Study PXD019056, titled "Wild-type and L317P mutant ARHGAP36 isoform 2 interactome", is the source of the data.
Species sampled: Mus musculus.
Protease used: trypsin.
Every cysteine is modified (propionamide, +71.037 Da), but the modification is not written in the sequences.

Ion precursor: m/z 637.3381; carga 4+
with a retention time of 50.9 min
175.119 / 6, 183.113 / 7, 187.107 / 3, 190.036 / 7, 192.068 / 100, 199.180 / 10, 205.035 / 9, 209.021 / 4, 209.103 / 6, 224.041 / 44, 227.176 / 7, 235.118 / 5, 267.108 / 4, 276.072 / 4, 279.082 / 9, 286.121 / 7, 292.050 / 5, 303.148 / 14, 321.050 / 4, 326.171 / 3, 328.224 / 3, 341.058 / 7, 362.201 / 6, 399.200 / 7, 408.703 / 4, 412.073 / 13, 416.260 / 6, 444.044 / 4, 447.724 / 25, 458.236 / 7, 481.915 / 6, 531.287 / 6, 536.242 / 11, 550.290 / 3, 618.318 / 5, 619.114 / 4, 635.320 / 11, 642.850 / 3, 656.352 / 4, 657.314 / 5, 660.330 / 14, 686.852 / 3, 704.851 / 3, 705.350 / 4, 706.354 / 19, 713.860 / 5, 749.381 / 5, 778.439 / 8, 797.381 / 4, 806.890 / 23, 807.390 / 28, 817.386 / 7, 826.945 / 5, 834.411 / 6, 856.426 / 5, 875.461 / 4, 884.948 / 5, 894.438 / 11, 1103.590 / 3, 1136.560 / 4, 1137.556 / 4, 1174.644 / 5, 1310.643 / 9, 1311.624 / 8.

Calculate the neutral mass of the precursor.
Neutral mass = 4 × (m/z − 1.00728) = 2545.323 Da.

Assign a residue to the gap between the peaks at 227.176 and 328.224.
Spacing 101.048 -> threonine (T), residue mass 101.048.

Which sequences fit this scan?
LLTAHELPLDAHVLEPHEDLQR, probability 0.99

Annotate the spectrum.
447.724 (y7^2) | 660.330 (y5) | 894.438 (y7) | 199.180 (a2) | 778.439 (b7) | 227.176 (b2) | 399.200 (y6^2) | 458.236 (y11^3) | 416.260 (y3) | 481.915 (y12^3) | 175.119 (y1) | 531.287 (y4) | 826.945 (b15^2) | 713.860 (y12-NH3^2) | 618.318 (y10^2) | 1174.644 (b11) | 884.948 (y15^2) | 1137.556 (y9+i) | 797.381 (y6) | 1136.560 (y9) | 656.352 (b12^2) | 328.224 (b3) | 686.852 (y11^2) | 1103.590 (b10) | 326.171 (int PLD)

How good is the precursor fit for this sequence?
Compared with the calculated m/z (637.3395), the error amounts to -2.2 ppm.

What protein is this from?
Splicing factor Cactin (Cactin, Q9CS00), residues 577 to 598.

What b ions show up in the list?
b2, b3, b7, b10, b11, b12 and b15.

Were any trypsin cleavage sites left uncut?
No missed sites.